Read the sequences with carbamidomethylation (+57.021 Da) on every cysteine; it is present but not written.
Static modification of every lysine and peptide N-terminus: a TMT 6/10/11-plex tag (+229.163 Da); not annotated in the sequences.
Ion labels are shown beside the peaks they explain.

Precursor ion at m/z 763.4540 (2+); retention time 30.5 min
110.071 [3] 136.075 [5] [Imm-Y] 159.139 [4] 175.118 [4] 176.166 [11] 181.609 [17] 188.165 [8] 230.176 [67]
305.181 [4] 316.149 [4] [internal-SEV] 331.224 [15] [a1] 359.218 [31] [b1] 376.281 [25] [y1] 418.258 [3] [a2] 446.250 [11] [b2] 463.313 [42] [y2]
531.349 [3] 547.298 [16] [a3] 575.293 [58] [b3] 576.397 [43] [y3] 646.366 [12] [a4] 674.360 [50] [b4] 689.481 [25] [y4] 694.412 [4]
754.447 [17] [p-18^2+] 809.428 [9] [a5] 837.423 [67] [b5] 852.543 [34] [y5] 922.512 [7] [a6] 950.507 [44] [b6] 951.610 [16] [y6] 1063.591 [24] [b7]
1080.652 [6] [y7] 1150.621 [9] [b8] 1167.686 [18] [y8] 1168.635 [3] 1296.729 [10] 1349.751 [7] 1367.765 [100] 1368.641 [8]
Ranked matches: {"ESEVYILSK": "99%"}
Modifications: only the fixed ones; Matched intensity: 70%; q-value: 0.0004; Peptide ends: one end was not made by the enzyme

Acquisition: Species sampled: Escherichia coli. The peptides come from proteins digested with trypsin. The peptide ions were fragmented by HCD; the mass spectrometer was Orbitrap Fusion.